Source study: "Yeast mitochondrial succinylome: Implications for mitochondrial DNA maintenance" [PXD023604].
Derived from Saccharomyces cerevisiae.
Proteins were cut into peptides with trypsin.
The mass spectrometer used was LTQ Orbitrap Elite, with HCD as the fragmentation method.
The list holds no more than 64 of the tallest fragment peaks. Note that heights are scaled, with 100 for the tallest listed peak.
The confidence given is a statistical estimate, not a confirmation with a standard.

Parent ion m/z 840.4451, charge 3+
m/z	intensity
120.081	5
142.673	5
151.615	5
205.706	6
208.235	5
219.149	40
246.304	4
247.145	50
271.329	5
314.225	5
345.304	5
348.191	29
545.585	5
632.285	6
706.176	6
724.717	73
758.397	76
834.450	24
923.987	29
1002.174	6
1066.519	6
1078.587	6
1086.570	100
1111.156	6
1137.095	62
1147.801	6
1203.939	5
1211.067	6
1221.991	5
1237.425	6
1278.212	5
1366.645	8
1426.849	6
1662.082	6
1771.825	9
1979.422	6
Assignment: FVTPK[Succinyl]GSNVVRPYTPVSDLSQK
Reliability: tentative
Annotation: y17++ 923.987 | y19++ +PK[Succinyl] 1086.570 | y19+++ 724.717 | y20++ +T 1137.095 | y20+++ 758.397 | b2 +FV 247.145 | b3 +T 348.191 | a2 219.149 | immonium F 120.081